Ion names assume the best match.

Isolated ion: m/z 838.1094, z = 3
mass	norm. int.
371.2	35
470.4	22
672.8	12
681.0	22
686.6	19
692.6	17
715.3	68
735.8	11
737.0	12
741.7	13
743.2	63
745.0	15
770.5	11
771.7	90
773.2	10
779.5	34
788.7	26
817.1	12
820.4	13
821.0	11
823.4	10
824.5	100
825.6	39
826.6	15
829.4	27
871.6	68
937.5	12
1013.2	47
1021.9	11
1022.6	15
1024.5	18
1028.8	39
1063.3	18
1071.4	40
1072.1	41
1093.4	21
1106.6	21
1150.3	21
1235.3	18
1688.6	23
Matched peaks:
371.2  y3+ +PVR
470.4  y4+ +V
824.5  y8+
937.5  y9+ +L
1024.5  y10+ +S
1093.4  b8+
1150.3  b9+ +G
681.0  b11++ +PL
745.0  b12++ +Q
788.7  b13++ +S
1688.6  b14+ +L
1021.9  b18++
1071.4  b19++ +V
737.0  y15-H2O++
735.8  b12-H2O++
1013.2  b18-H2O++
779.5  b5+ or b13-H2O++
825.6  y8+ M+1
First choice: [+229.1629]-EDFASENAGPLQSLPGTVVPVR
Est. probability: 0.90
Competing matches: none close
Mods: a TMT 6/10/11-plex tag on the N-terminus
Precursor error: -4.3 ppm
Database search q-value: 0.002
Protein: Transcription factor HIVEP2 (Hivep2, Q3UHF7)
Protein positions: 1304-1325
Residues the ladder does not order: E1-A8, P10-L11, P15-V18, P20-R22

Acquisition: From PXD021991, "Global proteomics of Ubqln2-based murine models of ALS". The study covers Homo sapiens and Mus musculus. Protease used: trypsin. Fragment ions were generated by CID. Expect fragment mass errors of up to 0.5 m/z.